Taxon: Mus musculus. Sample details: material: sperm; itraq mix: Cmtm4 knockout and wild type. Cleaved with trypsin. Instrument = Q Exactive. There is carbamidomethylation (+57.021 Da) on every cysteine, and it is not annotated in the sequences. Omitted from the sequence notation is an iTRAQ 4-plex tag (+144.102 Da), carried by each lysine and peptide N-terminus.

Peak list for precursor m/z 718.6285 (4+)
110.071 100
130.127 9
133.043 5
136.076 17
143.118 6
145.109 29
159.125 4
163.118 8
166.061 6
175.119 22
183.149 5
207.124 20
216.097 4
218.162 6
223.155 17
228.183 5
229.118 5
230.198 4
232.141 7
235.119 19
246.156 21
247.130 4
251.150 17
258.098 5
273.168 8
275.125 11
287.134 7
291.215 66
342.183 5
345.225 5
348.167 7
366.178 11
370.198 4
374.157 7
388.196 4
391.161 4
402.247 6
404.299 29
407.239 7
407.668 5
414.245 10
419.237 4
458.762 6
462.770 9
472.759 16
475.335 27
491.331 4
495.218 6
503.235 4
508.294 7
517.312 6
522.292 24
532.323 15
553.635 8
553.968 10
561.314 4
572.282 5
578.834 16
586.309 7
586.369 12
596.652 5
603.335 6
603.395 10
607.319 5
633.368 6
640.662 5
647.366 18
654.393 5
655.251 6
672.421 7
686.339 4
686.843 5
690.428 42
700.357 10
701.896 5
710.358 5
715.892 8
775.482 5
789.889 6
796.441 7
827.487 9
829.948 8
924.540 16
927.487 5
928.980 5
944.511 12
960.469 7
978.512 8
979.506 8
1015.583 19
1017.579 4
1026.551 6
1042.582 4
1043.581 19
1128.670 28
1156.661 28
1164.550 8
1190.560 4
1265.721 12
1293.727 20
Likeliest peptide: TSNRPLMVIHHLDECPHSQALK [confident]
PTMs: only the fixed ones; Elemental formula: C118[13C]6H203N37[15N]2O35S2; Precursor mass error: -1.3 ppm; Explained intensity: 73%; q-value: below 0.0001; From protein: Anterior gradient protein 2 homolog (Agr2, O88312); Position in protein: 67-88; Precursor neutral mass: 2870.485 Da; Stretches of unproven order: S2-R4, P5-L6, L12-D13
Peak identities: H immonium at 110.071, C(cam) immonium at 133.043, whole tag at 145.109, PH-CO internal at 207.124, SQ internal at 216.097, a1+ at 218.162, IH-CO internal at 223.155, LD internal at 229.118, PH internal at 235.119, b1+ at 246.156, HH-CO internal at 247.130, IH internal at 251.150, HH internal at 275.125, SQA internal at 287.134, y1+ at 291.215, b5-NH3++ at 342.183, HLD internal at 366.178, y2+ at 404.299, b6++ at 407.239, y6++ at 414.245, a3+ at 419.237, y7++ at 462.770, b7++ at 472.759, y3+ at 475.335, HLDE internal at 495.218, HHLD internal at 503.235, b8++ at 522.292, b13+++ at 553.635, b13+++ isotope at 553.968, b9++ at 578.834, b4-NH3+ at 586.309, y4-NH3+ at 586.369, b14+++ at 596.652, b4+ at 603.335, y4+ at 603.395, b10++ at 647.366, y5-H2O+ at 672.421, y5+ at 690.428, b11++ at 715.892, y12++ at 789.889, b6-NH3+ at 796.441, y6+ at 827.487, b13++ at 829.948, y7+ at 924.540, b7-NH3+ at 927.487, b7+ at 944.511, a8+ at 1015.583, b8-NH3+ at 1026.551, b8+ at 1043.581, a9+ at 1128.670, b9+ at 1156.661, b19-NH3++ at 1190.560, a10+ at 1265.721, b10+ at 1293.727